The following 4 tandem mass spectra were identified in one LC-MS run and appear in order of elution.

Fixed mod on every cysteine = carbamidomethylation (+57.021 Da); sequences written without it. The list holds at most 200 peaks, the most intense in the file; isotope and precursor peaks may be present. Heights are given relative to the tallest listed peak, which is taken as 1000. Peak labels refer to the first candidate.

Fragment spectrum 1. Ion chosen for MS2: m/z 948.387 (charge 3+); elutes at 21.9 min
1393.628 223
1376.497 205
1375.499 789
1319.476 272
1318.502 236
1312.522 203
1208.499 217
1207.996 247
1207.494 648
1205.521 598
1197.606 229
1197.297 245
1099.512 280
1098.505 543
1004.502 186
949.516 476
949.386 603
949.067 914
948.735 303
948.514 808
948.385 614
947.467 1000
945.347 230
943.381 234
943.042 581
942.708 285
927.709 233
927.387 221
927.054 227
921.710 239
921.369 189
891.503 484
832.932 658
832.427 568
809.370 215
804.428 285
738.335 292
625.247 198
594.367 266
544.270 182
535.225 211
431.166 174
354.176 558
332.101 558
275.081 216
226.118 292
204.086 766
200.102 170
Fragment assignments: 535.225 -> y4; 945.347 -> y7; 1318.502 -> y10; 1375.499 -> y11; 275.081 -> b2; 332.101 -> b3; 431.166 -> b4; 625.247 -> b6; 738.335 -> b7; 809.370 -> b8; 927.054 -> parent-CH4SO(3+); 942.708 -> parent-NH3(3+); 948.385 -> parent(3+); 927.387 -> parent-CH4SO(3+) M+1; 943.042 -> parent-NH3(3+) M+1; 943.381 -> parent-NH3(3+) M+2; 1376.497 -> y11 M+1
Best hit: CNGVGHIAKDCQQGPEM[Oxidation]SCYNCNK (prob. 0.90)
Formula: C111H175N37O41S5
Calculated mass: 2842.1350 Da
Organism: Nasonia vitripennis
Order not shown by the fragments: C1-N2, G5-H6, K9-Q13, P15-M17, S18-Y20, N21-K24

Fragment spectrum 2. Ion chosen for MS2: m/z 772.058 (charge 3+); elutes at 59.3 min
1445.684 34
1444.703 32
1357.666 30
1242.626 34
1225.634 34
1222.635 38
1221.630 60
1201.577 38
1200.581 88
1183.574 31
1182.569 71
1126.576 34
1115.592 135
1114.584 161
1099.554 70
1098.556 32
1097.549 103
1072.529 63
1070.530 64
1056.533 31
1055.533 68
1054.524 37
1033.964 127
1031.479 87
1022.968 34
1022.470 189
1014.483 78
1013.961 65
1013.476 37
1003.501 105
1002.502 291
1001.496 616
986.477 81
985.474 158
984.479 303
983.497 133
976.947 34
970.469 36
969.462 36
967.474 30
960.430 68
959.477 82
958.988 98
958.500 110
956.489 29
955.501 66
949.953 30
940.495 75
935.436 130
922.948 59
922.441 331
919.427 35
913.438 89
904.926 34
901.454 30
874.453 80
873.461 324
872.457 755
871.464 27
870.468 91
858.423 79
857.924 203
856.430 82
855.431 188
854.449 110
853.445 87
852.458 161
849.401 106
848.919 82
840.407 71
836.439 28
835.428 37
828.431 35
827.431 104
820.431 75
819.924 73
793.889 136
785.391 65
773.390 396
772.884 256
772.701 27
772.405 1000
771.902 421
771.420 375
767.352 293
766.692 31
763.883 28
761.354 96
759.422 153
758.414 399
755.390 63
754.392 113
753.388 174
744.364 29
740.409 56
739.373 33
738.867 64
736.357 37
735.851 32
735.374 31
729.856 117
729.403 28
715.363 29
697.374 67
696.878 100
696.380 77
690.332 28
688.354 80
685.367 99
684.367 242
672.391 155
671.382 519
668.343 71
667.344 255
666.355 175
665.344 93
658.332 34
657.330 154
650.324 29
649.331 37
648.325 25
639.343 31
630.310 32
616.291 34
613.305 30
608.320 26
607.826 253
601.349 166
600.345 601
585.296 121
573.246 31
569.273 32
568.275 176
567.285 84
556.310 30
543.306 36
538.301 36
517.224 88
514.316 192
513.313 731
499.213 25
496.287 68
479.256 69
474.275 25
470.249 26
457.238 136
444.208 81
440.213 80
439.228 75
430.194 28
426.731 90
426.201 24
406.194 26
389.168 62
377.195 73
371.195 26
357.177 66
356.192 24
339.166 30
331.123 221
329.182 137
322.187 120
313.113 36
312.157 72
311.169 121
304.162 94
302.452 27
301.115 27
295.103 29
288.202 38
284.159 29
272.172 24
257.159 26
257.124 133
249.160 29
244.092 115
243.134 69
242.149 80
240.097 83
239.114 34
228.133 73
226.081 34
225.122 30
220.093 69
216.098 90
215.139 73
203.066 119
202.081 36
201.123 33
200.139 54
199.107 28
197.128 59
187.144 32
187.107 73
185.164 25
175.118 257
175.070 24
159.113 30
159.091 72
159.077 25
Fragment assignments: 175.118 -> y1; 288.202 -> y2; 513.313 -> y4; 257.159 -> y4(2+); 600.345 -> y5; 671.382 -> y6; 758.414 -> y7; 872.457 -> y8; 1001.496 -> y9; 1114.584 -> y10; 1357.666 -> y12; 1444.703 -> y13; 216.098 -> b2; 329.182 -> b3; 457.238 -> b4; 585.296 -> b5; 684.367 -> b6; 870.468 -> b8; 1072.529 -> b10; 1200.581 -> b11; 496.287 -> y4-NH3; 740.409 -> y7-H2O; 371.195 -> y7-NH3(2+); 854.449 -> y8-H2O; 855.431 -> y8-NH3; 983.497 -> y9-H2O; 984.479 -> y9-NH3; 1097.549 -> y10-NH3; 613.305 -> y11-NH3(2+); 311.169 -> b3-H2O; 312.157 -> b3-NH3; 439.228 -> b4-H2O; 440.213 -> b4-NH3; 567.285 -> b5-H2O; 568.275 -> b5-NH3; 666.355 -> b6-H2O; 667.344 -> b6-NH3; 753.388 -> b7-H2O; 852.458 -> b8-H2O; 853.445 -> b8-NH3; 1182.569 -> b11-H2O; 159.077 -> internal SA; 159.113 -> internal VS-CO; 175.070 -> internal SD-CO; 187.107 -> internal VS; 200.139 -> internal QV-CO; 201.123 -> internal SI; 202.081 -> internal NS; 203.066 -> internal SD; 215.139 -> internal LE-CO; 225.122 -> internal LE-H2O; 228.133 -> internal QV; 242.149 -> internal IQ; 243.134 -> internal LE; 244.092 -> internal DQ; 257.124 -> internal QQ; 313.113 -> internal SDQ-H2O; 331.123 -> internal SDQ; 356.192 -> internal QQV; 357.177 -> internal DQL; 389.168 -> internal SVSD; 430.194 -> internal VSDQ; 444.208 -> internal SDQL; 514.316 -> y4 M+1; 569.273 -> b5-NH3 M+1; 601.349 -> y5 M+1; 668.343 -> b6-NH3 M+1; 672.391 -> y6 M+1; 685.367 -> b6 M+1; 754.392 -> b7-H2O M+1; 755.390 -> b7-H2O M+2; 759.422 -> y7 M+1; 856.430 -> y8-NH3 M+1; 871.464 -> b8 M+1; 873.461 -> y8 M+1; 985.474 -> y9-NH3 M+1; 986.477 -> y9-NH3 M+2; 1002.502 -> y9 M+1; 1003.501 -> y9 M+2; 1098.556 -> y10-NH3 M+1; 1115.592 -> y10 M+1; 1183.574 -> b11-H2O M+1; 1201.577 -> b11 M+1
Best hit: QSIQQVSVSDQLENSASPQLR (prob. 0.99)
Formula: C95H160N30O37
Calculated mass: 2313.1561 Da
Order not shown by the fragments: Q1-S2, S7-V8, P18-Q19

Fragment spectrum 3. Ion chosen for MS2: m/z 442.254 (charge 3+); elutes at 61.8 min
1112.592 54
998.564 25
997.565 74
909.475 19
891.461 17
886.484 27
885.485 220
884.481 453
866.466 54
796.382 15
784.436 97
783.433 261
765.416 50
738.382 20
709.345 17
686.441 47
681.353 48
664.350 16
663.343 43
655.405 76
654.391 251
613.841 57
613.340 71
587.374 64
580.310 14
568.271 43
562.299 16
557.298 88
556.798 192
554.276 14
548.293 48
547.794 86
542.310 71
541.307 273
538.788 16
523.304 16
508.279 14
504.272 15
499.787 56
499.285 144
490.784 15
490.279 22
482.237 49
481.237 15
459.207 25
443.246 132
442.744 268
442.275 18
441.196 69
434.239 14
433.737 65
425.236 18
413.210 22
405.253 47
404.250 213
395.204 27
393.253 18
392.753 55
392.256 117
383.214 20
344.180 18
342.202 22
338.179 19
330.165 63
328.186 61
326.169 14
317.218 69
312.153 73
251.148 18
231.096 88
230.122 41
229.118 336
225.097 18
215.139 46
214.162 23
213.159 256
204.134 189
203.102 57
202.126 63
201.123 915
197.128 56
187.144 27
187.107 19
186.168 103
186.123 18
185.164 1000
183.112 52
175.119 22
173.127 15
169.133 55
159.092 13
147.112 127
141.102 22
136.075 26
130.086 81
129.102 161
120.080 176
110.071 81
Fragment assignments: 147.112 -> y1; 204.134 -> y2; 317.218 -> y3; 404.250 -> y4; 541.307 -> y5; 654.391 -> y6; 783.433 -> y7; 884.481 -> y8; 997.565 -> y9; 499.285 -> y9(2+); 1112.592 -> y10; 556.798 -> y10(2+); 613.340 -> y11(2+); 213.159 -> b2; 328.186 -> b3; 129.102 -> y1-H2O; 130.086 -> y1-NH3; 186.123 -> y2-H2O; 187.107 -> y2-NH3; 765.416 -> y7-H2O; 383.214 -> y7-H2O(2+); 866.466 -> y8-H2O; 433.737 -> y8-H2O(2+); 490.279 -> y9-H2O(2+); 547.794 -> y10-H2O(2+); 185.164 -> a2; 173.127 -> internal SL-CO; 183.112 -> internal SL-H2O; 187.144 -> internal LT-CO; 197.128 -> internal LT-H2O; 201.123 -> internal SL; 203.102 -> internal TE-CO; 215.139 -> internal LT; 225.097 -> internal HS; 229.118 -> internal LD; 231.096 -> internal TE; 251.148 -> internal LH; 312.153 -> internal DLT-H2O; 326.169 -> internal LTE-H2O; 330.165 -> internal DLT; 338.179 -> internal LHS; 342.202 -> internal LDL; 344.180 -> internal LTE; 395.204 -> internal HSLG; 443.246 -> internal LDLT; 459.207 -> internal DLTE; 481.237 -> internal TELH; 110.071 -> imm(H); 186.168 -> a2 M+1; 202.126 -> internal SL M+1; 214.162 -> b2 M+1; 230.122 -> internal LD M+1; 405.253 -> y4 M+1; 434.239 -> y8-H2O(2+) M+1; 490.784 -> y9-H2O(2+) M+1; 499.787 -> y9(2+) M+1; 542.310 -> y5 M+1; 548.293 -> y10-H2O(2+) M+1; 557.298 -> y10(2+) M+1; 613.841 -> y11(2+) M+1; 784.436 -> y7 M+1; 885.485 -> y8 M+1; 886.484 -> y8 M+2; 998.564 -> y9 M+1
Best hit: VLDLTELHSLGK (prob. 0.99)
Formula: C59H101N15O19
Calculated mass: 1323.7398 Da
Organism: Nasonia vitripennis
Order not shown by the fragments: none

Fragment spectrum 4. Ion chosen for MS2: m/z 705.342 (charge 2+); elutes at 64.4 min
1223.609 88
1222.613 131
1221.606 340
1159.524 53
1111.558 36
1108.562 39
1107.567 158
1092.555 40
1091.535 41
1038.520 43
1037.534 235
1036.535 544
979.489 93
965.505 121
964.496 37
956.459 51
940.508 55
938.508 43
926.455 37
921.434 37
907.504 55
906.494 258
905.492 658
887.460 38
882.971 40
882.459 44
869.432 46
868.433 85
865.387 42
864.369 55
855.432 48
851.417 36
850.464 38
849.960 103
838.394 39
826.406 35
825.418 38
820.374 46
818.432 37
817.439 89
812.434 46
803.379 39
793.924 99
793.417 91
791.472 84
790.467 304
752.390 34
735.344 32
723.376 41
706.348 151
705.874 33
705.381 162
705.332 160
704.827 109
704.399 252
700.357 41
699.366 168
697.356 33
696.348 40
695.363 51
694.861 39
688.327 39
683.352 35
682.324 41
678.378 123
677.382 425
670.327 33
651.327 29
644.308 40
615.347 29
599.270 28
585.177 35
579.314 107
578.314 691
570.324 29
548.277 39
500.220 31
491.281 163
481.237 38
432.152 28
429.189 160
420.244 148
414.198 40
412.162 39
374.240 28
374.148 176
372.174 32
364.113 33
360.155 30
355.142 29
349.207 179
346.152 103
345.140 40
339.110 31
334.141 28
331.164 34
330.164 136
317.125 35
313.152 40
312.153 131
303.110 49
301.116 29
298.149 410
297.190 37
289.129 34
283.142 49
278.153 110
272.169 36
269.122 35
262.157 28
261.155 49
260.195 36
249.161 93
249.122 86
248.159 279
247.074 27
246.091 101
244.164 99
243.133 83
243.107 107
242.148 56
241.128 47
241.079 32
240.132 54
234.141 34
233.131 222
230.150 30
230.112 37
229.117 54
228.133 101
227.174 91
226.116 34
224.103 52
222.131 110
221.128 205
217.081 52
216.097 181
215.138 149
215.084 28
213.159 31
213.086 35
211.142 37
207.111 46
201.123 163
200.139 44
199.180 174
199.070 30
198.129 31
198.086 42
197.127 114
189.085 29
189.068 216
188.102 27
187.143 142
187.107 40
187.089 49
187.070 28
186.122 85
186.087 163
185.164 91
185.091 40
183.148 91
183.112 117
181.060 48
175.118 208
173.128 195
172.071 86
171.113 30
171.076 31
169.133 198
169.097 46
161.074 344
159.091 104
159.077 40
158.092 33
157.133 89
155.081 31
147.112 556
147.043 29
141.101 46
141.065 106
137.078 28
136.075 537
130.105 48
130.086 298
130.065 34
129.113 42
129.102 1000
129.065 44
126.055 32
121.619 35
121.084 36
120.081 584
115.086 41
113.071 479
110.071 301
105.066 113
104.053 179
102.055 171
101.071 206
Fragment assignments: 147.112 -> y1; 248.159 -> y2; 349.207 -> y3; 420.244 -> y4; 491.281 -> y5; 578.314 -> y6; 677.382 -> y7; 790.467 -> y8; 905.492 -> y9; 1036.535 -> y10; 1107.567 -> y11; 1221.606 -> y13; 189.068 -> b2; 246.091 -> b3; 303.110 -> b4; 374.148 -> b5; 129.102 -> y1-H2O; 130.086 -> y1-NH3; 230.150 -> y2-H2O; 161.074 -> a2; 346.152 -> a5; 186.087 -> internal GGA; 230.112 -> internal SAA; 317.125 -> internal MGGA; 360.155 -> internal MDL; 104.053 -> imm(M); 187.089 -> internal GGA M+1; 249.161 -> y2 M+1; 579.314 -> y6 M+1; 791.472 -> y8 M+1; 906.494 -> y9 M+1; 907.504 -> y9 M+2; 1037.534 -> y10 M+1; 1108.562 -> y11 M+1; 1222.613 -> y13 M+1; 1223.609 -> y13 M+2
Best hit: GMGGAMDLVSAATTK (prob. 0.99)
Formula: C57H100N16O21S2
Calculated mass: 1408.6690 Da
Organism: Nasonia vitripennis
Order not shown by the fragments: G1-M2

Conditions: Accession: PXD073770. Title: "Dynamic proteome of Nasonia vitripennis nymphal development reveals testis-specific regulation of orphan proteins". The sample under study is from Nasonia vitripennis. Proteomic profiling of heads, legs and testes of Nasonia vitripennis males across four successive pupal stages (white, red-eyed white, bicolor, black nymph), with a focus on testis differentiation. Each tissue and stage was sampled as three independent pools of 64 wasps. The digest was prepared with trypsin. Measured on Q Exactive HF.